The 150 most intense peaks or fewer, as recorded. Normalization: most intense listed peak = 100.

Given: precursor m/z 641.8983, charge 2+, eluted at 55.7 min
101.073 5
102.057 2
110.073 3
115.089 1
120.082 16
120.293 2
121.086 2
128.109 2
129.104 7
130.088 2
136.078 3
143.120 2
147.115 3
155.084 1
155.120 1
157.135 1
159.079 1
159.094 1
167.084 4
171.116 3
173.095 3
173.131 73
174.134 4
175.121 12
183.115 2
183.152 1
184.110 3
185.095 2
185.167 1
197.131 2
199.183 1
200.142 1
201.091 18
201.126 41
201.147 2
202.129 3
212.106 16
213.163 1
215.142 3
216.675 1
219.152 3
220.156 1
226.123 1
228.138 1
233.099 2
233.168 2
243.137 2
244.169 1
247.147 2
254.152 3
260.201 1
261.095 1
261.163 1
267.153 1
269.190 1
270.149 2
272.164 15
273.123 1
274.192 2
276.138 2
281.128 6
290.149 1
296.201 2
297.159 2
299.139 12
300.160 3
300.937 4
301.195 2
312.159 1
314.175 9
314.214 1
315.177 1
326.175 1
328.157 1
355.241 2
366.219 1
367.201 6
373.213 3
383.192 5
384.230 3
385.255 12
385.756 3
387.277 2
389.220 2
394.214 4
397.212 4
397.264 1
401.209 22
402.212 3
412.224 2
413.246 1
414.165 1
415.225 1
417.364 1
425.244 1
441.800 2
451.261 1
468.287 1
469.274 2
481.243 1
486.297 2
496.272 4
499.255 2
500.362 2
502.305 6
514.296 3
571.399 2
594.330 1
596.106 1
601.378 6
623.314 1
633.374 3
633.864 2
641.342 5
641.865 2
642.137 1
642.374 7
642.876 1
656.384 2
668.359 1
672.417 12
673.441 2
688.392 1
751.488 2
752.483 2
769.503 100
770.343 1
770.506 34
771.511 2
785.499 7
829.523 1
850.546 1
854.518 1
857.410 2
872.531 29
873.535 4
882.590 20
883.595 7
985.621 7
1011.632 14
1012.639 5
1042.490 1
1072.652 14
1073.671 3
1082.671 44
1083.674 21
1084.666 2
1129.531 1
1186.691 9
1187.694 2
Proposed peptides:
1. TVAELPTAILVR (0.99)
Modified residues: none | Chemical formula: C58H103N15O17 | Calculated monoisotopic mass: 1281.7656 Da | Precursor mass error: +12.8 ppm | Share of listed intensity explained: 61% | Bond coverage: 9 of 11 | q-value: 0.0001 | Precursor neutral mass: 1281.782 Da | Residues whose order the peaks leave open: T1-V2, P6-T7
Peak labels:
175.12,y1 +R
274.19,y2 +V
387.28,y3 +L
500.36,y4 +I
571.40,y5 +A
769.50,y7 +PT
385.26,y7²⁺
882.59,y8 +L
441.80,y8²⁺
1011.63,y9 +E
1082.67,y10 +A
201.13,b2 +TV
272.16,b3 +A
401.21,b4 +E
514.30,b5 +L
751.49,y7-H2O
752.48,y7-NH3
183.12,b2-H2O
254.15,b3-H2O
173.13,a2
244.17,a3
373.21,a4
486.30,a5
143.12,int(VA-CO)
155.08,int(TA-H2O)
171.12,int(VA)
173.10,int(TA)
185.17,int(LV-CO)
201.09,int(AE)
213.16,int(LV)
215.14,int(EL-CO)
243.14,int(EL)
270.15,int(PTA)
300.16,int(VAE)
314.18,int(AEL)
413.25,int(VAEL)
102.06,Imm-E
174.13,a2 M+1
202.13,b2 M+1
315.18,int(AEL) M+1
385.76,y7²⁺ M+1
402.21,b4 M+1
770.51,y7 M+1
771.51,y7 M+2
883.60,y8 M+1
1012.64,y9 M+1
1083.67,y10 M+1

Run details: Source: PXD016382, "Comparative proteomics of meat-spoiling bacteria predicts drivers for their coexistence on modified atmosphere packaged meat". Sample details: material: bacterial cells; medium: meat simulation medium; time: exponential growth phase. The digest was prepared with trypsin. For these measurements the instrument was Q Exactive HF-X and fragmentation was done by HCD.